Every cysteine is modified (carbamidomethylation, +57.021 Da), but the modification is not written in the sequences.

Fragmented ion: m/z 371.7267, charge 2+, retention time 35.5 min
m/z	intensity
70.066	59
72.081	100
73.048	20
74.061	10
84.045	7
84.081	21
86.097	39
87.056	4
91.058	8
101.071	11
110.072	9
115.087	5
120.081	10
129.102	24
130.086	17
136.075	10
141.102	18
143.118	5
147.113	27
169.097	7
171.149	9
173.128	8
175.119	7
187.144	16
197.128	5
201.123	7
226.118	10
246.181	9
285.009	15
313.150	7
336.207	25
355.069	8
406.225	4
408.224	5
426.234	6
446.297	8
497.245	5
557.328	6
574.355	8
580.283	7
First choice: APQSIVK 0.98
Chemical formula: C33H59N9O10 | Theoretical neutral mass: 741.4385 Da | Precursor mass error: +0.5 ppm | Bonds covered: 5 of 6 | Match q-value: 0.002 | Source protein: Apolipoprotein Bb, tandem duplicate 1 isoform X1 (apobb.1, A0A8M2B7H0) | Protein positions: 716-722 | Organism: Danio rerio | Observed mass: 741.439 Da
Ions assigned: 70.066 imm. P, 72.081 imm. V, 84.045 imm. Q-NH3, 84.081 imm. K-NH3, 86.097 imm. L/I, 101.071 imm. Q, 129.102 y1-H2O, 130.086 y1-NH3, 141.102 a2, 147.113 y1, 169.097 b2, 173.128 int. SI-CO, 201.123 int. SI, 226.118 int. PQ, 246.181 y2, 313.150 int. PQS, 336.207 y6^2, 426.234 int. PQSI, 446.297 y4, 557.328 y5-NH3, 574.355 y5

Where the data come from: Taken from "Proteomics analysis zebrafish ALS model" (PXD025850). Organism of origin: Danio rerio. Recorded for this sample: material: whole larvae; time: 6 days post fertilization. The protease used was trypsin. Tandem mass spectra were obtained on Q Exactive.